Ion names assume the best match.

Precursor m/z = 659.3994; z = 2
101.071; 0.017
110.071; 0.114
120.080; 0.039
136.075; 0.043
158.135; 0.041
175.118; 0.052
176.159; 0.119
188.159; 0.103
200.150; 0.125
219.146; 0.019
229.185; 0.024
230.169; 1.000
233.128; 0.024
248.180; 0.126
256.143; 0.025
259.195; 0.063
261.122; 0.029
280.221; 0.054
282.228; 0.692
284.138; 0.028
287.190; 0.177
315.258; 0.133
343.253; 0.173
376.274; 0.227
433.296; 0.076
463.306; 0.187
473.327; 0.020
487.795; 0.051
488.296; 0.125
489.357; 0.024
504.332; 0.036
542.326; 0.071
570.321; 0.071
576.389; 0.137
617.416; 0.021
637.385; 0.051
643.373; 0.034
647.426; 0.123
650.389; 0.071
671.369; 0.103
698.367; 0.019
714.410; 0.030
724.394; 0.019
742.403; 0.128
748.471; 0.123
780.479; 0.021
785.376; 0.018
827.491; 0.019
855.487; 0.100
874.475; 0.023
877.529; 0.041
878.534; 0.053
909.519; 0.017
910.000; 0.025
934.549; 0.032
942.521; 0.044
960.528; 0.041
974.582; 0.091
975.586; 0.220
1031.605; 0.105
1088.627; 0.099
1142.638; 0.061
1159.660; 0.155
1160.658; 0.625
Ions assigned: y1 (376.274); y2 (463.306); y3 (576.389); y4 (647.426); y5 (748.471); y6 (934.549); y7 (1031.605); b1 (287.190); b3 (570.321); b4 (671.369); b5 (742.403); b6 (855.487); b7 (942.521); b5-H2O (724.394); a1 (259.195); a3 (542.326); a4 (643.373); a5 (714.410); a6 (827.491); parent-H2O(2+) (650.389); cleaved tag (230.169)
ID: (+229.16)-GPWTALSK(+229.16), confident
Modifications: a TMT 6/10/11-plex tag on the N-terminus and a TMT 6/10/11-plex tag on K8
Molecular formula: C56[13C]8H102N12[15N]2O15
Theoretical neutral mass: 1316.7858 Da
Share of listed intensity explained: 42%
Cleavages seen: 7 of 7
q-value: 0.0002
Source protein: Cytochrome c oxidase subunit 4 (NEMVEDRAFT_v1g240152, A7RRF4)
Protein's organism: Nematostella vectensis

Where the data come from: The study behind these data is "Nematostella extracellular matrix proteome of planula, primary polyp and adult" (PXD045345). The sample originates from Nematostella vectensis. Mesoglea decellularized with N-lauryl-sarcosinate and water washes; proteins solubilized in 1 M DTT at 90 °C, TCA precipitated, SP3 trypsin digestion, TMT10plex labelling pooled as TMT9plex, offline high pH RP fractionation, LC-MS/MS on Q Exactive. Experimental condition: material: decellularized mesoglea (extracellular matrix). The proteins had been digested by trypsin. Run on Q Exactive.